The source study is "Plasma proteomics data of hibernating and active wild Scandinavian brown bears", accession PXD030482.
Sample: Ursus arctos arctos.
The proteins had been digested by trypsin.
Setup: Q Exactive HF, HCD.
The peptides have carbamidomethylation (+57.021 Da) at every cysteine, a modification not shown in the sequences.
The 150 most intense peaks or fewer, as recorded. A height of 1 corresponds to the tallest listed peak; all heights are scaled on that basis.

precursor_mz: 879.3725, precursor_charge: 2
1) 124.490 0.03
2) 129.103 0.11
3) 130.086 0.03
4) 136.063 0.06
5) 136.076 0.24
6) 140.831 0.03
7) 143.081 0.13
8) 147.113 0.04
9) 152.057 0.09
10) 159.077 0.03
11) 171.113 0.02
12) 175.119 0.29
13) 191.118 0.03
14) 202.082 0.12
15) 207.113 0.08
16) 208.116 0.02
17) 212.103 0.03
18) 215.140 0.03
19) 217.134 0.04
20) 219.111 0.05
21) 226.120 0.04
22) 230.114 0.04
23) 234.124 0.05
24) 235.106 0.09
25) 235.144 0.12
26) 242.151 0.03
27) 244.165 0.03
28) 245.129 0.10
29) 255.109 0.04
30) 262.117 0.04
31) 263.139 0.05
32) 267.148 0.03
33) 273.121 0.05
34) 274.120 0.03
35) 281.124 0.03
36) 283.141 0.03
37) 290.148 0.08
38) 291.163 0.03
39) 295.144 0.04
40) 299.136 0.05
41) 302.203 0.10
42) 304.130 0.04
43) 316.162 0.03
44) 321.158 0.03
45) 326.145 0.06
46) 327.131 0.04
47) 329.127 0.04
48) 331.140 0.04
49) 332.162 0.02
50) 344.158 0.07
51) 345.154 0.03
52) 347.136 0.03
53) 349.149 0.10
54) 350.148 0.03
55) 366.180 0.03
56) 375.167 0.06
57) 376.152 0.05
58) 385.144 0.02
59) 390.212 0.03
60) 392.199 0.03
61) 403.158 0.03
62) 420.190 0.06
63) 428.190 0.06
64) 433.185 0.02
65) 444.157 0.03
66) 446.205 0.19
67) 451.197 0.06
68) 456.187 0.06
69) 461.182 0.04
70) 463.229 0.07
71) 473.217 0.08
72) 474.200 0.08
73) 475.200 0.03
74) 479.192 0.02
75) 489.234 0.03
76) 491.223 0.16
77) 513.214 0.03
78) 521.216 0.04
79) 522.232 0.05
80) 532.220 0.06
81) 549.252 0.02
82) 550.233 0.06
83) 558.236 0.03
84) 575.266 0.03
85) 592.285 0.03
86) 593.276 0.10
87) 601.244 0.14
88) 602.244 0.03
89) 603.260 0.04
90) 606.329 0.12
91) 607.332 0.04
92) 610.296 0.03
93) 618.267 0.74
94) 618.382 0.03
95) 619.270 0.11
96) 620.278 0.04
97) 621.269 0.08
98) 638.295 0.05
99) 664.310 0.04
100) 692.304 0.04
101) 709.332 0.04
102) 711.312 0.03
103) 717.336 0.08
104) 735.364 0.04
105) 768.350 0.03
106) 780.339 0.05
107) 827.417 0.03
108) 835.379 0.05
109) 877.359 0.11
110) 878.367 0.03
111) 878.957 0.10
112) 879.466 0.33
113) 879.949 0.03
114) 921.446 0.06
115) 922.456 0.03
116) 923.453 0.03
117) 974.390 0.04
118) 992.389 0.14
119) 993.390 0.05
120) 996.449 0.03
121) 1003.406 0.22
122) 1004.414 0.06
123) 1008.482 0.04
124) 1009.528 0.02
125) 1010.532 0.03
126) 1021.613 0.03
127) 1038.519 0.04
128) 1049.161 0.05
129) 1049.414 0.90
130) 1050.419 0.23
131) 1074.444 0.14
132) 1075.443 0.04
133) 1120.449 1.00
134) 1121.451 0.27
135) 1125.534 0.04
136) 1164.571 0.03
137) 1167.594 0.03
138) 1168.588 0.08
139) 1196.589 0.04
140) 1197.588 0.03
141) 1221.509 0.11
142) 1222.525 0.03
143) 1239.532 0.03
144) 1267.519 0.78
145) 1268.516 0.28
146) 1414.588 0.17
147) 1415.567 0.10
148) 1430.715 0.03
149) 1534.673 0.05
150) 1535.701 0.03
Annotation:
ion	m/z
y1 +R	175.119
y2 +D	290.148
y4 +CA	521.216
y5 +P	618.267
y6 +V	717.336
y7 +C	877.359
y8 +S(+27.99)	992.389
y9 +G	1049.414
y10 +A	1120.449
y11 +F	1267.519
y12 +F	1414.588
b2 +AA	143.081
b3 +S	230.114
b4 +N	344.158
b5 +F	491.223
b6 +F	638.295
b7 +A	709.332
y2-NH3	273.121
y5-NH3	601.244
y8-H2O	974.390
b3-H2O	212.103
b4-H2O	326.145
b4-NH3	327.131
b5-H2O	473.217
b5-NH3	474.200
b6-NH3	621.269
b7-NH3	692.304
a4	316.162
a5	463.229
a6	610.296
internal AS	159.077
internal FA-CO	191.118
internal SN	202.082
internal FA	219.111
internal NF-CO	234.124
internal NF	262.117
internal FF-CO	267.148
internal FF	295.144
internal PCA	329.127
internal SNF-H2O	331.140
internal SNF	349.149
internal FFA	366.180
internal ASNF	420.190
internal PCAD	444.157
b5-NH3 iso1	475.200
y5-NH3 iso1	602.244
y5 iso1	619.270
y5 iso2	620.278
y7 iso1	878.367
y8 iso1	993.390
y9 iso1	1050.419
y10 iso1	1121.451
y11 iso1	1268.516
Candidates:
* AASNFFAGS(+27.99)CVPCADR	very likely
Elemental formula: C73H108N22O25S2; Monoisotopic mass: 1756.7297 Da; Precursor error: +0.4 ppm; Explained intensity: 58%; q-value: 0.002; Neutral mass: 1756.730 Da